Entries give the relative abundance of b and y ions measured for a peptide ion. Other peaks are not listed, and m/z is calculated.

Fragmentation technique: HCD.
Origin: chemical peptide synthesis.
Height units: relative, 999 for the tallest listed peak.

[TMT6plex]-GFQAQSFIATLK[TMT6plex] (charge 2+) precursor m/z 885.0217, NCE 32
287.192 230 b1
376.276 999 y1
434.260 410 b2
489.360 440 y2
562.319 669 b3
590.407 629 y3
633.356 500 b4
661.445 819 y4
761.414 599 b5
774.529 370 y5
848.446 420 b6
921.597 280 y6
995.515 529 b7
1008.629 480 y7
1108.599 500 b8
1136.688 290 y8
1179.636 380 b9
1207.725 280 y9
1280.684 250 b10
1335.783 140 y10
1393.768 130 b11
1482.852 50 y11

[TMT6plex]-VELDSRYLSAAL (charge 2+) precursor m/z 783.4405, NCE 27
132.102 10 y1
203.139 50 y2
274.176 10 y3
329.239 180 b1
361.208 20 y4
458.281 140 b2
465.266 50 b6²⁺
546.798 30 b7²⁺
571.365 40 b3
603.340 100 b8²⁺
646.856 70 b9²⁺
682.375 210 b10²⁺
686.392 999 b4
717.893 490 b11²⁺
793.457 10 y7
880.489 739 y8
995.516 30 y9
1108.600 50 y10
1237.642 70 y11

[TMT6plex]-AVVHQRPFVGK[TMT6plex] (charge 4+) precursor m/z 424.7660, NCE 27
301.207 67 b1
318.705 166 b4²⁺
339.877 33 b7³⁺
376.276 133 y1
382.734 33 b5²⁺
388.900 333 b8³⁺
399.907 466 y8³⁺
400.276 366 b2
421.922 233 b9³⁺
432.929 33 y9³⁺
433.297 866 y2
440.929 33 b10³⁺
460.785 67 b6²⁺
466.798 133 y6²⁺
499.344 533 b3
530.827 999 y7²⁺
532.366 100 y3
582.846 500 b8²⁺
599.356 533 y8²⁺
632.380 67 b9²⁺
776.487 33 y5

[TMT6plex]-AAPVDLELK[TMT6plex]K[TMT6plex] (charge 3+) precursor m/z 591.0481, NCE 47
301.207 999 b1
367.270 30 y2²⁺
372.244 759 b2
376.276 400 y1
423.812 80 y3²⁺
469.297 70 b3
488.334 30 y4²⁺
544.876 160 y5²⁺
568.366 80 b4
602.389 40 y6²⁺
651.924 20 y7²⁺
683.393 509 b5
700.450 80 y8²⁺
733.534 80 y2
735.968 30 y9²⁺
796.477 70 b6
846.618 50 y3
925.519 120 b7
975.660 40 y4
1038.603 30 b8
1088.744 30 y5
1203.771 30 y6
1302.840 10 y7
1399.892 10 y8

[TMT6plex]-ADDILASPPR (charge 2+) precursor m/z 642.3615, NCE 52
175.119 200 y1
272.172 60 y2
301.207 70 b1
369.224 90 y3
416.234 160 b2
456.257 20 y4
527.294 20 y5
531.261 999 b3
640.378 10 y6
644.345 290 b4
753.462 40 y7
757.429 100 b5
828.466 20 b6
868.489 20 y8

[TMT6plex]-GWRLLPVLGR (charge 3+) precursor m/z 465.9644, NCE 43
175.119 460 y1
232.140 120 y2
271.176 110 y5²⁺
287.192 120 b1
315.190 529 b3²⁺
327.719 10 y6²⁺
345.224 250 y3
371.732 150 b4²⁺
384.261 30 y7²⁺
428.274 350 b5²⁺
444.293 220 y4
462.311 20 y8²⁺
473.271 250 b2
476.800 270 b6²⁺
526.334 210 b7²⁺
541.346 999 y5
555.351 20 y9²⁺
582.876 40 b8²⁺
629.372 20 b3
654.430 180 y6
767.514 170 y7
855.540 20 b5
1051.661 10 b7

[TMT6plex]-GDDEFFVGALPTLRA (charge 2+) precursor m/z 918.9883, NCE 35
246.156 50 y2
287.192 80 b1
359.240 80 y3
402.219 480 b2
460.288 30 y4
517.246 999 b3
557.341 370 y5
646.288 420 b4
670.425 150 y6
741.462 70 y7
793.357 500 b5
798.483 390 y8
874.464 220 b14²⁺
897.552 230 y9
940.425 619 b6
1039.493 240 b7
1044.620 250 y10
1096.515 260 b8
1167.552 509 b9
1191.688 270 y11
1280.636 370 b10
1320.731 589 y12
1435.758 160 y13
1550.785 40 y14